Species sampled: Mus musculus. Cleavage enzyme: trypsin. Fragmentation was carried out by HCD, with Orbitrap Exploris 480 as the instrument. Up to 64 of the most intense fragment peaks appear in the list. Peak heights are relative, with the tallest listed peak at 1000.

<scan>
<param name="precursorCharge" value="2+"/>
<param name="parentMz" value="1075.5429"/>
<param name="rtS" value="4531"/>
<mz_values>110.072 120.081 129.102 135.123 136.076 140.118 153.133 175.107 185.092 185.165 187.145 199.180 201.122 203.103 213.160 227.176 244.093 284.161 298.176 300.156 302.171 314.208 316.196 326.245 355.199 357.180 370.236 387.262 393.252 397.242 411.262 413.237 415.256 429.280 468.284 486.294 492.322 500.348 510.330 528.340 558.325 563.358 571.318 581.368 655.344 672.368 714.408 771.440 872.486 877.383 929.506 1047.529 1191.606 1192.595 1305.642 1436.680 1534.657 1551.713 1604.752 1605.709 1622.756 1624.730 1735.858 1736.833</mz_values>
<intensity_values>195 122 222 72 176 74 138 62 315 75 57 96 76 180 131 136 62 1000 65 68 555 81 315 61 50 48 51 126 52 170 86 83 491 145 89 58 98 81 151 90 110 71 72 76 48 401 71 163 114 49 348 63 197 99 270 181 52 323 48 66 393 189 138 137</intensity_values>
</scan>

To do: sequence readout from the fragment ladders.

The precursor m/z of 1075.5429 at charge 2+ translates to a neutral mass of 2149.071 Da.

y series read C-terminus first; origin at water plus a proton (19.018):
y1 153.133: +134.115 = K(+6.02)
y2 316.196: +163.063 = Y
y3 429.280: +113.084 = L/I
y4 558.325: +129.045 = E
y5 672.368: +114.043 = N
y6 771.440: +99.072 = V
y7 872.486: +101.046 = T
y8 929.506: +57.020 = G
y10 1191.606: +262.100 = a mass that would fit D + F, or M + M
y11 1305.642: +114.036 = N
y12 1436.680: +131.038 = M
y13 1551.713: +115.033 = D
y14 1622.756: +71.043 = A
Subtract the last y ion from the whole peptide (MH+): 527.32 = residues not identified by this step

b ions in order from the N-terminus, measured from a proton (1.007):
b2 203.103: +202.096 = a mass that would fit A + M, or T + T
b3 302.171: +99.068 = V
b4 415.256: +113.085 = L/I
b5 528.340: +113.084 = L/I
b ion 714.408: +186.068 = a mass that would fit W, or A + D, or E + G

What the steps support is {202.096}VLLADMN{262.100}GTVNELYK(+6); they leave the rest open. L = Leu or Ile.

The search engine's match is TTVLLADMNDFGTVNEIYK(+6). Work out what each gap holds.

202.096: TT, 202.095 by calculation
262.100: DF, 262.095 by calculation
Total: 2149.071 Da calculated, 2149.071 Da from the precursor.

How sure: secure
Peaks accounted for:
- 153.13: y1
- 316.20: y2
- 429.28: y3
- 558.33: y4
- 672.37: y5
- 771.44: y6
- 872.49: y7
- 929.51: y8
- 1191.61: y10
- 1305.64: y11
- 1436.68: y12
- 1551.71: y13
- 1622.76: y14
- 203.10: b2
- 302.17: b3
- 415.26: b4
- 528.34: b5
- 714.41: b7
- 135.12: y1-H2O
- 655.34: y5-NH3
- 1604.75: y14-H2O
- 1605.71: y14-NH3
- 185.09: b2-H2O
- 284.16: b3-H2O
- 397.24: b4-H2O
- 510.33: b5-H2O
- 581.37: b6-H2O
- 175.11: a2
- 387.26: a4
- 500.35: a5
- 185.17: internal VL-CO
- 199.18: internal LL-CO
- 201.12: internal TV
- 213.16: internal VL
- 227.18: internal LL
- 244.09: internal NE
- 300.16: internal LAD
- 314.21: internal TVL
- 326.25: internal VLL
- 357.18: internal NEI
- 413.24: internal LLAD
- 120.08: Imm-F
- 136.08: Imm-Y